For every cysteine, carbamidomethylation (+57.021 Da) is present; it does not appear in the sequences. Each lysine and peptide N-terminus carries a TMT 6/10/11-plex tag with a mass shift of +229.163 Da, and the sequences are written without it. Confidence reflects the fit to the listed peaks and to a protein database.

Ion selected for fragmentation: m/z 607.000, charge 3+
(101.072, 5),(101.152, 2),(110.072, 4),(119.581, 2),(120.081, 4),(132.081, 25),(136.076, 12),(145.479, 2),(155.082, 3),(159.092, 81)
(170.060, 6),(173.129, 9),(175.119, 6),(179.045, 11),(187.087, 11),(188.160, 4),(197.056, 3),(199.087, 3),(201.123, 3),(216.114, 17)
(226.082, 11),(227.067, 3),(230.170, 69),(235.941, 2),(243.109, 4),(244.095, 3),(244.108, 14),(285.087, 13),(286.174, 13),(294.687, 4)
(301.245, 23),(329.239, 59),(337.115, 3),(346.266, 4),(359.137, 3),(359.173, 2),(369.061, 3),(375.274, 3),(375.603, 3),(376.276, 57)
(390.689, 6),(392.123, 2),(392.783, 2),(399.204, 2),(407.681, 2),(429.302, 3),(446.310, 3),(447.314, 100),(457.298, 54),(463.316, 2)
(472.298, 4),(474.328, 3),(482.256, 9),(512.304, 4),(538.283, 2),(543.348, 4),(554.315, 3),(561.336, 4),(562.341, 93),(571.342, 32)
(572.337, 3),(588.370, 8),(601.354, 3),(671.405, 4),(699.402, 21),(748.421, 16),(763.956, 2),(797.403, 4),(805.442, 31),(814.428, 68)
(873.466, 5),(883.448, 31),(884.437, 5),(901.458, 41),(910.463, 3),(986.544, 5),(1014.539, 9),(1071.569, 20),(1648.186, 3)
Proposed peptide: VQNQDSLGWDAK (confident)
Molecular formula: C74[13C]8H129N19[15N]2O25
Theoretical neutral mass: 1817.9678 Da
Explained intensity: 79%
Bonds covered: 11 of 11
Taxon: Mus musculus
Peak identities: 376.276 y1 | 447.314 y2 | 562.341 y3 | 748.421 y4 | 805.442 y5 | 329.239 b1 | 457.298 b2 | 571.342 b3 | 699.402 b4 | 814.428 b5 | 901.458 b6 | 1014.539 b7 | 1071.569 b8 | 554.315 b3-NH3 | 797.403 b5-NH3 | 883.448 b6-H2O | 884.437 b6-NH3 | 301.245 a1 | 429.302 a2 | 543.348 a3 | 671.405 a4 | 873.466 a6 | 986.544 a7 | 173.129 internal-SL-CO | 201.123 internal-SL | 216.114 internal-GW-CO | 243.109 internal-QN | 244.095 internal-QD | 244.108 internal-GW | 359.137 internal-GWD | 101.072 imm(Q) | 159.092 imm(W) | 230.170 whole tag

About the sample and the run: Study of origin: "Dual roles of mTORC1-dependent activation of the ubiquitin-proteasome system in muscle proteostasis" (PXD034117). Sample from Mus musculus. Conditions of this sample: material: skeletal muscle. Enzyme: trypsin. The experiment used Q Exactive HF as its mass spectrometer.